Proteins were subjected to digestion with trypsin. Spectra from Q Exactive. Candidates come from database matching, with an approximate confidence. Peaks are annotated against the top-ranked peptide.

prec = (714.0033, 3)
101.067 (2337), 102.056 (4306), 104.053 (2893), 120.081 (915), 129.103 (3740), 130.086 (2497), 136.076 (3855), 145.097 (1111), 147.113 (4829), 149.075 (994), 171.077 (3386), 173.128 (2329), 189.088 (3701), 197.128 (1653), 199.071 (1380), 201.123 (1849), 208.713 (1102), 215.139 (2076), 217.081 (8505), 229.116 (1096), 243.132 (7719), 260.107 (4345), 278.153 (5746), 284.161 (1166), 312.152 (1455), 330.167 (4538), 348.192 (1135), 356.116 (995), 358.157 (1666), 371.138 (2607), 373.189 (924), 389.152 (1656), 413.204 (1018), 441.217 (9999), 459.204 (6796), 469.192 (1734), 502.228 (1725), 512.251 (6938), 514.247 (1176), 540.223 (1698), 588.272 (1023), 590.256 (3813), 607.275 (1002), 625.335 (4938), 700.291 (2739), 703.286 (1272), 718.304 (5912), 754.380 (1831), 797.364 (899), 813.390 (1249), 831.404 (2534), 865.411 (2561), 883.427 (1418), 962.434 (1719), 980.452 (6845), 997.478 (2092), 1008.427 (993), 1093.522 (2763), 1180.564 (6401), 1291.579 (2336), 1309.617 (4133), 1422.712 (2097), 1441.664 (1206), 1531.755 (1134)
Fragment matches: {"147.11": "y1 +K", "278.15": "y2 +M", "441.22": "y3 +Y", "512.25": "y4 +A", "625.34": "y5 +L", "754.38": "y6 +E", "883.43": "y7 +E", "980.45": "y8 +N(-nh3)", "1093.52": "y9 +L", "1180.56": "y10 +S", "1309.62": "y11 +E", "217.08": "b2 +TD", "330.17": "b3 +L", "459.20": "b4 +E", "590.26": "b5 +M", "718.30": "b6 +Q", "831.40": "b7 +I", "129.10": "y1-H2O", "130.09": "y1-NH3", "865.41": "y7-H2O", "962.43": "y8-H2O", "1291.58": "y11-H2O", "199.07": "b2-H2O", "312.15": "b3-H2O", "700.29": "b6-H2O", "813.39": "b7-H2O", "189.09": "a2", "173.13": "int SL-CO", "201.12": "int SL", "215.14": "int LE-CO", "243.13": "int LE", "260.11": "int MQ", "348.19": "int LAY", "371.14": "int EMQ-H2O", "373.19": "int MQI", "389.15": "int EMQ", "469.19": "int LN(-nh3)EE", "102.06": "immonium E", "104.05": "immonium M", "136.08": "immonium Y"}
Assignment: TDLEMQIESLN(-nh3)EELAYMK
Match confidence: 75%